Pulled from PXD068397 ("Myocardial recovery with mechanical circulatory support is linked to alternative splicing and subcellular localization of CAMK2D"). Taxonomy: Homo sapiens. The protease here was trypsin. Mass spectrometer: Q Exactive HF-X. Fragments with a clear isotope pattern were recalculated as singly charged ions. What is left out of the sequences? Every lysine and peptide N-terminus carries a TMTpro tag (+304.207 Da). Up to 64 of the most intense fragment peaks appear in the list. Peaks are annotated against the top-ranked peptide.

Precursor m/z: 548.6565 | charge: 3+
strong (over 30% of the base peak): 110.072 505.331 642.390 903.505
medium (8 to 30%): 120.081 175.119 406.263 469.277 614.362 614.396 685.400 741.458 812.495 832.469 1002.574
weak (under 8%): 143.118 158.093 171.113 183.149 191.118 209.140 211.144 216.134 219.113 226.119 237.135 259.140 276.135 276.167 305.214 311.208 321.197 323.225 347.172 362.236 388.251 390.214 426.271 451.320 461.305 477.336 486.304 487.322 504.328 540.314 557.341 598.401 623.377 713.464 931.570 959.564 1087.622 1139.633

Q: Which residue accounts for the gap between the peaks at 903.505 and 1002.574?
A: Difference 99.069, in line with valine (V) (residue mass 99.068).

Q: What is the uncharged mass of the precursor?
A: Taking the proton mass 1.00728 off the m/z and then multiplying by 3 gives 1642.948 Da.

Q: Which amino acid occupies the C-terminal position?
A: Arginine, written R.

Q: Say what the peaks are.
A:
y1: 175.119
y2: 276.167
y4: 486.304
y5: 557.341
y6: 614.362
y7: 685.400
y8: 832.469
y9: 903.505
y10: 1002.574
y11: 1139.633
b1: 406.263
b2: 505.331
b3: 642.390
b4: 741.458
b5: 812.495
b6: 959.564
b8: 1087.622
y1-17: 158.093
y2-17: 259.140
y4-17: 469.277
y5-17: 540.314
b2-18: 487.322
a2: 477.336
a3: 614.396
a4: 713.464
a6: 931.570
int VA-28: 143.118
int VA: 171.113
int PI-28: 183.149
int AF-28: 191.118
int VH-28: 209.140
int PI: 211.144
int AF: 219.113
int GAP: 226.119
int VH: 237.135
int FAG: 276.135
int AFAG: 347.172
immonium H: 110.072
immonium F: 120.081
cleaved tag: 305.214

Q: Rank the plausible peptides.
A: TVHVAFAGAPITR, high, 99%

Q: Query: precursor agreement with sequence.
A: Computed m/z 548.6566, giving -0.2 ppm error.

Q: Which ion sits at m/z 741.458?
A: The ion observed at m/z 741.458 is b4. It represents the first 4 residues (TVHV), charge 1+.

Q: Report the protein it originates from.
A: Filamin-C (FLNC, Q14315), residues 449 to 461.